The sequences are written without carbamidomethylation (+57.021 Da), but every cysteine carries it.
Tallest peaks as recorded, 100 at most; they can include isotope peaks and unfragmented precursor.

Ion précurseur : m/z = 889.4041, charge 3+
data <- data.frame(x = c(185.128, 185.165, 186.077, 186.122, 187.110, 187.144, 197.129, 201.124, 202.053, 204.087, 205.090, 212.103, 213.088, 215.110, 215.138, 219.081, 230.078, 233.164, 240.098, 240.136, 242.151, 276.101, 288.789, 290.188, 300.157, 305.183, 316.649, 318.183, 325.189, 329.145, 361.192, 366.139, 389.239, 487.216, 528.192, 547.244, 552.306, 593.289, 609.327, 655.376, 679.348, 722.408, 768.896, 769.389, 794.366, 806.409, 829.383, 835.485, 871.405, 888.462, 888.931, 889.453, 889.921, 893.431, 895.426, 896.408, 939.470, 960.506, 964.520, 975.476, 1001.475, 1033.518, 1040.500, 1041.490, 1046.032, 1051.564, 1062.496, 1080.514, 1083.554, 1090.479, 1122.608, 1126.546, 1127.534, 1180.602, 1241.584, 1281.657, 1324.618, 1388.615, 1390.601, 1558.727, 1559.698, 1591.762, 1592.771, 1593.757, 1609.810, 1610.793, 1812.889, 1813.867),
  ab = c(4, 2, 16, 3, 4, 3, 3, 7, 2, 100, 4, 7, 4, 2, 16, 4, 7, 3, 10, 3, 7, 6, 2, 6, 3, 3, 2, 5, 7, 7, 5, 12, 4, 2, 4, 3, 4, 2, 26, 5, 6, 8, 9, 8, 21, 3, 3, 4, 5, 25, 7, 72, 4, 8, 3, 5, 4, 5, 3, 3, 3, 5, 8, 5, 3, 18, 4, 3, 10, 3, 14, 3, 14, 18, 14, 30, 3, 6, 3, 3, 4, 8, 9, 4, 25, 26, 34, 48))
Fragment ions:
mz,ion
389.239,y_3
552.306,y_4
609.327,y_5
722.408,y_6
835.485,y_7
964.520,y_8
1051.564,y_9
1180.602,y_10
1281.657,y_11
230.078,b_2
329.145,b_3
1001.475,b_9
1040.500,b_10-18
186.077,ox HexNAc-H2O
204.087,ox HexNAc
366.139,ox HexHexNAc
528.192,ox Hex2HexNAc
1609.810,Y0
1812.889,Y1
201.124,VT internal
205.090,ox HexNAc isotope
Top hit: DNVTESELLGYLEK, glycosylated (about 1054 Da of glycan, composition uncertain), taking the precursor as the M+2 isotope peak
Reliability: fairly high
Observed mass: 2665.190 Da

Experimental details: The origin of the sample is Danio rerio. Conditions of this sample: material: regenerating mandible tissue. The enzyme used for digestion was trypsin. Acquired on Q Exactive HF. Where isotope peaks gave a fragment's charge, it was converted to its singly charged m/z.